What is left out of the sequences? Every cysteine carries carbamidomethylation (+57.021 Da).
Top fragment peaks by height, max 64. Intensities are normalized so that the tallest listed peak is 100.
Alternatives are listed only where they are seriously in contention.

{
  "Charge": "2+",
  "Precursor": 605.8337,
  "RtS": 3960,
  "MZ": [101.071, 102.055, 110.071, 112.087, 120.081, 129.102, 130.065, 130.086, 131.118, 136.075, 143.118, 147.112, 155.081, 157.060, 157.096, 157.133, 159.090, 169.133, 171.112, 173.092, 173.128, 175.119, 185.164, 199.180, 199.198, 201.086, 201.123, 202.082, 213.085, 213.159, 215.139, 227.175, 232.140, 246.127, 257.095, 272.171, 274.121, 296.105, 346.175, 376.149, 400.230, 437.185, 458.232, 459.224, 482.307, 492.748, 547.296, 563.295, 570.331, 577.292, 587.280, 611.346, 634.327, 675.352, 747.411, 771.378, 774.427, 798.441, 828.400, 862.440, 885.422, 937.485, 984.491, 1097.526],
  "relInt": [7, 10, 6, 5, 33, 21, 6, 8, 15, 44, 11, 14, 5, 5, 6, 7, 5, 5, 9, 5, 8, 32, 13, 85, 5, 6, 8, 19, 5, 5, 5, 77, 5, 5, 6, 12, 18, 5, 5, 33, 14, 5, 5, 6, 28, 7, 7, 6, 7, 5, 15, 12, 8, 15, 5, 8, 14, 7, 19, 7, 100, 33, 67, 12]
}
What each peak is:
175.119	y1
272.171	y2
482.307	y4
611.346	y5
771.378	y6
828.400	y7
885.422	y8
984.491	y9
492.748	y9²⁺
227.175	b2
199.180	a2
129.102	int(VG-CO)
157.096	int(VG)
185.164	int(LV-CO)
213.159	int(LV)
102.055	imm. E
112.087	imm. R-NH3
Peptide call: LLVGGCEPLPR
Reliability: near certain
PTMs: only the fixed ones
Calculated mass: 1209.6540 Da
Bonds covered: 8 of 10
Neutral mass: 1209.653 Da
Stretches of unproven order: P8-L9
Further peaks fit a co-eluting peptide: ICYVQFPQR/2 at m/z 605.81, with b2 274.121, y3 400.230, b3 437.185, y4 547.296, y5 675.352, y6 774.427, y7 937.485

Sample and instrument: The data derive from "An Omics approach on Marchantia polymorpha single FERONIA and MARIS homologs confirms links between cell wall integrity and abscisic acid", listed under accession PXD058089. The specimen is from Marchantia polymorpha. Recorded for this sample: run type: fraction series; material: thallus with rhizoids; pooled conditions: Tak-1, Tak-2, Mpfer-1, Mpmri-1; extract: strong cation exchange fractionation; fraction: SCX fraction 7. The digesting enzyme was trypsin. Acquisition details: instrument Q Exactive Plus, fragmentation HCD.